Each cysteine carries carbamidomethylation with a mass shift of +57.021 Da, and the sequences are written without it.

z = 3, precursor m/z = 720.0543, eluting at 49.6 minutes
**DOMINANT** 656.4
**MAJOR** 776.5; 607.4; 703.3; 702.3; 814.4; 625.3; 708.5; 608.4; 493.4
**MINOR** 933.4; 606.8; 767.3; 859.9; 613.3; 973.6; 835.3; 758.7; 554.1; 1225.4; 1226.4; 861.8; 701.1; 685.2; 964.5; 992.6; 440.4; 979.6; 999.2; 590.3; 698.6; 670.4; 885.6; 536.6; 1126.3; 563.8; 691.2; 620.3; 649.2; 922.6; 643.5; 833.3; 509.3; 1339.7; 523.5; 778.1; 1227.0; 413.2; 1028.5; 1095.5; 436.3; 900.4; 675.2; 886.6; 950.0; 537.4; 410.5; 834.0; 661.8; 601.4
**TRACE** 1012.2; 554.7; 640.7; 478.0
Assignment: VLGGLNAPISGFVNVLNGNM[+15.9949]R
Assignment confidence: high
Modified residues: oxidation on M20
Monoisotopic mass: 2157.1365 Da
Precursor mass error: +2.1 ppm
Explained intensity: 50%
Backbone bonds with an ion: 14 of 20
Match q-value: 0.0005
Protein match: Large ribosomal subunit protein uL10 (rplJ, A0A1F2PFA2)
Position in protein: 138-158
Residues whose order the peaks leave open: V1-L2, G3-L5, P8-I9, V15-L16, N19-M20
Fragment ions: 776.5 b16^2, 607.4 y5, 703.3 y6-17, 702.3 y6-18, 625.3 b7, 608.4 y5 isotope, 493.4 y4, 933.4 y8, 767.3 y14^2 or b16-18^2, 859.9 y16^2, 613.3 b13^2, 973.6 y19^2, 835.3 b9, 554.1 b6, 1225.4 b13, 1226.4 b13 isotope, 861.8 b18^2, 964.5 y19-18^2, 992.6 b20^2, 440.4 b5, 979.6 b11, 670.4 b14^2, 563.8 b12^2, 922.6 b10, 833.3 b17^2, 1339.7 b14

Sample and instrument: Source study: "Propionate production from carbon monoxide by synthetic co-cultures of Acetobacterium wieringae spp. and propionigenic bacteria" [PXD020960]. Species in the dataset: Acetobacterium wieringae and Anaerotignum neopropionicum DSM 3847. Experimental condition: strain: Acetobacterium wieringae strain JM + Anaerotignum neopropionicum DSM 3847; material: cell pellet; treatment: carbon monoxide with 20 mM acetate; medium: basal medium with 1 mM formate, 0.1 g/L yeast extract, 20 mM acetate, CO/N2/CO2 (50:30:20) headspace; time: day 15; extract: SDS lysate, in-gel trypsin digest; fraction: gel slice 3. Digestion of the proteins employed trypsin. Fragmentation: CID; instrument: LTQ Orbitrap. MS2 resolution: low (0.5 m/z tolerance).